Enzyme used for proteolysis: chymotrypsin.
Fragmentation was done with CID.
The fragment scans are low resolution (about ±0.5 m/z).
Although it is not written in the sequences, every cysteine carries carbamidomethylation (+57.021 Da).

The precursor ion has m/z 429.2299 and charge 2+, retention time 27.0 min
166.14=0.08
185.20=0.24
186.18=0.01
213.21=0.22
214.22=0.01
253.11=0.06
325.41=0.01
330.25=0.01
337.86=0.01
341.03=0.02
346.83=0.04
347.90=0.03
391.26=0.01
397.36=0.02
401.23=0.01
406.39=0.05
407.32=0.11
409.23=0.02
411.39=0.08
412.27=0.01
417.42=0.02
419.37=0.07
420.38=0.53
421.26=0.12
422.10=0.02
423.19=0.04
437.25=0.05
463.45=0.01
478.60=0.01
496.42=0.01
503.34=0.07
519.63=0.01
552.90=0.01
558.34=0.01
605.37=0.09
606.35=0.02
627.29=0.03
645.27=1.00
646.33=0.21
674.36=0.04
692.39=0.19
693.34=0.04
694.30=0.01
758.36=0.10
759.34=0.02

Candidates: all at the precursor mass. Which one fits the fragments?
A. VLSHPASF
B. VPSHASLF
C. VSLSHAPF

A, namely VLSHPASF. Tally of matched b and y ions: 11 for A, 6 for B and 5 for C.

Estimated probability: 0.99
Interpreted peaks:
m/z 166.14: y1
m/z 185.20: a2
m/z 213.21: b2
m/z 253.11: y2
m/z 346.83: b7²⁺
m/z 409.23: a4
m/z 419.37: b4-H2O
m/z 420.38: precursor-H2O²⁺
m/z 421.26: y4
m/z 422.10: y4 isotope
m/z 437.25: b4
m/z 605.37: b6
m/z 606.35: b6 isotope
m/z 627.29: y6-H2O
m/z 645.27: y6
m/z 646.33: y6 isotope
m/z 674.36: b7-H2O
m/z 692.39: b7
m/z 693.34: b7 isotope
m/z 758.36: y7
m/z 759.34: y7 isotope